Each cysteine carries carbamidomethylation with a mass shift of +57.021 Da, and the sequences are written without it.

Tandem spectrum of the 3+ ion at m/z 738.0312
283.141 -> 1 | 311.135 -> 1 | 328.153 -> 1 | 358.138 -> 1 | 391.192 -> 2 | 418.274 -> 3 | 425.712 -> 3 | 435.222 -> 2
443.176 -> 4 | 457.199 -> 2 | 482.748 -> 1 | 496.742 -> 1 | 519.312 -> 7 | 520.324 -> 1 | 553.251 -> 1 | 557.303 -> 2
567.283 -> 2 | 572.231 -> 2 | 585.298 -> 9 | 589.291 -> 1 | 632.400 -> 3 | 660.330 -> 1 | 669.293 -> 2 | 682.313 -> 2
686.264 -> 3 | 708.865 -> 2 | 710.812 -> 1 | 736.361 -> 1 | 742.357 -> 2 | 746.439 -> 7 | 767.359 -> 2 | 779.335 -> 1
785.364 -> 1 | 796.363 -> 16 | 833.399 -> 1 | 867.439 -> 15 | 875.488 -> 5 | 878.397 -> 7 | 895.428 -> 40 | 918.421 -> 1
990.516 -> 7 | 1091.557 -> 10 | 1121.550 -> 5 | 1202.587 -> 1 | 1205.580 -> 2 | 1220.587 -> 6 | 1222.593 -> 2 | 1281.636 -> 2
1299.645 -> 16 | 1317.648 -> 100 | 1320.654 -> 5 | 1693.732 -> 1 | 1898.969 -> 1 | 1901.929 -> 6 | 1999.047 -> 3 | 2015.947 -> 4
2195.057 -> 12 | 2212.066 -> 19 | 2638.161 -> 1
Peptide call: YFKQDNVPETDENITGLTK
Confidence: 99%
Could also be: none in contention
Modified residues: none | Chemical formula: C97H150N24O35 | Monoisotopic mass: 2211.0695 Da | Precursor mass error: +1.0 ppm | Share of listed intensity explained: 80% | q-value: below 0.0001 | Protein: NADH dehydrogenase subunit L (nuoL, A5FKJ6) | Position in protein: 526-544 | Observed mass: 2211.072 Da | Residues the ladder does not order: Y1-F2, K3-Q4, G16-K19
Matched peaks: 1317.65 = y12; 895.43 = b7; 2212.07 = parent; 796.36 = b6; 1299.65 = y12-18; 867.44 = a7; 1091.56 = y10; 746.44 = y7; 878.40 = b7-17; 519.31 = y5; 990.52 = y9; 1220.59 = y11; 1901.93 = y17; 875.49 = y8; 443.18 = internal PETD; 418.27 = y4; 686.26 = internal PETDEN; 632.40 = y6; 682.31 = b5; 1222.59 = b10; 567.28 = b4; 708.87 = y13^2+; 669.29 = b11^2+; 457.20 = internal QDNV; 779.34 = b6-17; 283.14 = a2; 496.74 = b8^2+; 1202.59 = y11-18; 311.14 = b2

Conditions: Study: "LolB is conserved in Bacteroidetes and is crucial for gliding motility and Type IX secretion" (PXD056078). The material is from Flavobacterium johnsoniae. Protease for the digest: trypsin. Which instrument? timsTOF Pro.